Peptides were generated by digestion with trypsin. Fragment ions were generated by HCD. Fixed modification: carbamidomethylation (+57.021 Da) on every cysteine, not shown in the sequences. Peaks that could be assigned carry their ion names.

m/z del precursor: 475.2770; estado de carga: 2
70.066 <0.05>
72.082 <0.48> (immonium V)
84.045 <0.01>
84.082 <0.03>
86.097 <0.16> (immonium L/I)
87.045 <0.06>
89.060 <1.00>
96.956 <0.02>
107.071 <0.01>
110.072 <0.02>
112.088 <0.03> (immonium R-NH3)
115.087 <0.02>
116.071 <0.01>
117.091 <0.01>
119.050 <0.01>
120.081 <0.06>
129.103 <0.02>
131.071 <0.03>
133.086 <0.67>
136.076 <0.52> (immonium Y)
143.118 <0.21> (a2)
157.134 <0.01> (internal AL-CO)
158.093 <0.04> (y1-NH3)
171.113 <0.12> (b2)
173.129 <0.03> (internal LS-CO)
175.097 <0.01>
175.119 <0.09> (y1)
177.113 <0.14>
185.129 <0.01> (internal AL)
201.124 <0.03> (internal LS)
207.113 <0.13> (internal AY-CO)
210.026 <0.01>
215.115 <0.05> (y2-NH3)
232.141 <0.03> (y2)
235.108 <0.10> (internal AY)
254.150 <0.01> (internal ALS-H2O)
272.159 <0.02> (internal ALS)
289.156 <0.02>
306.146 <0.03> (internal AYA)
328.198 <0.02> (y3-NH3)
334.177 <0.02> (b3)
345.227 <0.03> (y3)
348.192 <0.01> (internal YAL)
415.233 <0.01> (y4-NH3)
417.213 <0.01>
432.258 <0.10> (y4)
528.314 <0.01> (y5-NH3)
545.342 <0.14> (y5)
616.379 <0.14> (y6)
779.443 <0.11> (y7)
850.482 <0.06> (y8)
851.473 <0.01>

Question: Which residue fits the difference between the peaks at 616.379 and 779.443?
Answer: gap=163.064; residue=tyrosine (Y); residue mass=163.063

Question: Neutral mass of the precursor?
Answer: 948.539 Da, where the mass equals 2 times (m/z − 1.00728).

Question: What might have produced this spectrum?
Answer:
1. VAYALSLGR: firm, 99%